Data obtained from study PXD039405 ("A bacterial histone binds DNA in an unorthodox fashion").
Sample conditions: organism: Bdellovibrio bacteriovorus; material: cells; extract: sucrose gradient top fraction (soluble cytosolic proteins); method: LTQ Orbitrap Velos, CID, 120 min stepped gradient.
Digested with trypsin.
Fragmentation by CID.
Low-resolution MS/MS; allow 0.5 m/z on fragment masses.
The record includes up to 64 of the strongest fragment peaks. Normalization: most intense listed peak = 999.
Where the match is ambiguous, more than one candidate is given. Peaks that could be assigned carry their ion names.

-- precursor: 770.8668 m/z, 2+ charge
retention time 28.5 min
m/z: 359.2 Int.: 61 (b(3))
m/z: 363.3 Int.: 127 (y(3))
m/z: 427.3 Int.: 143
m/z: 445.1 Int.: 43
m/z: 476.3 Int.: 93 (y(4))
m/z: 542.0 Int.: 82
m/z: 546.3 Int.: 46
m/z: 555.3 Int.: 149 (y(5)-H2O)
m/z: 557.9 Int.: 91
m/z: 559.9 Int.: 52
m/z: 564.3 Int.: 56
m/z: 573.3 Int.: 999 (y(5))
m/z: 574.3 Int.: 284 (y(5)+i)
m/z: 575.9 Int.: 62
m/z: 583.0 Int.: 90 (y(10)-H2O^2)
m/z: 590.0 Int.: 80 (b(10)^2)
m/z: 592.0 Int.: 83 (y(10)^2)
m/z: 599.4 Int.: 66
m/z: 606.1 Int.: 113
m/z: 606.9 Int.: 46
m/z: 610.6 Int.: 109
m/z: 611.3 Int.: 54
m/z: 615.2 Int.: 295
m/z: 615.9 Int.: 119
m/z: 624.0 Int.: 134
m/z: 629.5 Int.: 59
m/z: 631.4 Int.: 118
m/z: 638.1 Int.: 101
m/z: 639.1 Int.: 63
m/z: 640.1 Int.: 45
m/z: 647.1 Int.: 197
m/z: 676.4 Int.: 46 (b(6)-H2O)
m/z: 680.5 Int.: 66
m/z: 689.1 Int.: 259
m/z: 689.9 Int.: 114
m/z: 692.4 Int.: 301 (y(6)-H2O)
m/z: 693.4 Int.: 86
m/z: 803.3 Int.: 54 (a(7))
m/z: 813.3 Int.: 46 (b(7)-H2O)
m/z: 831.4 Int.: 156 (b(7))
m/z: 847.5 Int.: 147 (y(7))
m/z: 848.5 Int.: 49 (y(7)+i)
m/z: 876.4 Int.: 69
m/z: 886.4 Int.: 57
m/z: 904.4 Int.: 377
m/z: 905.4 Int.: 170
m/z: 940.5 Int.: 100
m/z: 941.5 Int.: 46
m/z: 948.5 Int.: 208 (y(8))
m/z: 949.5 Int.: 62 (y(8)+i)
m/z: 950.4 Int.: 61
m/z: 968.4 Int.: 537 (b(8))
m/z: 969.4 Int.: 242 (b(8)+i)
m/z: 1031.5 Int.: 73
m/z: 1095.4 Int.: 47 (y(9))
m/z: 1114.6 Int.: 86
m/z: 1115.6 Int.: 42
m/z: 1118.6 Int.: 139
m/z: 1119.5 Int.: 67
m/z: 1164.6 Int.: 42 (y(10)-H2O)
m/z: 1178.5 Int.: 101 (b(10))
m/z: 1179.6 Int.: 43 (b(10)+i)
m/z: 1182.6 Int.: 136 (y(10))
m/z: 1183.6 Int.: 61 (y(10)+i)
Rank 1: VMQSM(ox)THHPLTDK
Probability correct: 99%
Elemental formula: C64H105N19O21S2
Monoisotopic mass: 1539.7174 Da
Precursor mass error: +1.1 ppm
Matched intensity: 52%
Source protein: Probable transaldolase (tal, Q6MRM6)
Residues: 188-200
Taxon: Bdellovibrio bacteriovorus
Measured neutral mass: 1539.719 Da